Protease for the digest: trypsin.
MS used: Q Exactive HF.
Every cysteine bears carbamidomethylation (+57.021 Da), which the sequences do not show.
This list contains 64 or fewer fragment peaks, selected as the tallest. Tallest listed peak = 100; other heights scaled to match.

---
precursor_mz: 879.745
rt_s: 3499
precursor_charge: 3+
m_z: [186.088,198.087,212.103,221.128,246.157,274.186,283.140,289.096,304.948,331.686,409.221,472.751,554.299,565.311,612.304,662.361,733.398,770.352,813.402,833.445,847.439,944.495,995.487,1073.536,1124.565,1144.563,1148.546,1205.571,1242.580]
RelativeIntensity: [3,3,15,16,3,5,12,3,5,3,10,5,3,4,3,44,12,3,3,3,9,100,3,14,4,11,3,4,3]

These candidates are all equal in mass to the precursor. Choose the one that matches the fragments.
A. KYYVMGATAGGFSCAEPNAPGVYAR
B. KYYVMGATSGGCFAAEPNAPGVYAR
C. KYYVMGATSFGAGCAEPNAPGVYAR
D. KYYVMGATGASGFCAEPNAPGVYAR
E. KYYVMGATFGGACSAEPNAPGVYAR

Candidate C: KYYVMGATSFGAGCAEPNAPGVYAR.

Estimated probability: 99%
Marked peaks: 186.088 [int NA], 212.103 [int PN], 246.157 [y2], 283.140 [int PNA], 289.096 [int AGC], 331.686 [y6²⁺], 409.221 [y3], 472.751 [y9²⁺], 554.299 [b4], 565.311 [y5], 662.361 [y6], 733.398 [y7], 813.402 [b7], 847.439 [y8], 944.495 [y9], 1073.536 [y10], 1144.563 [y11], 1148.546 [b10], 1205.571 [b11]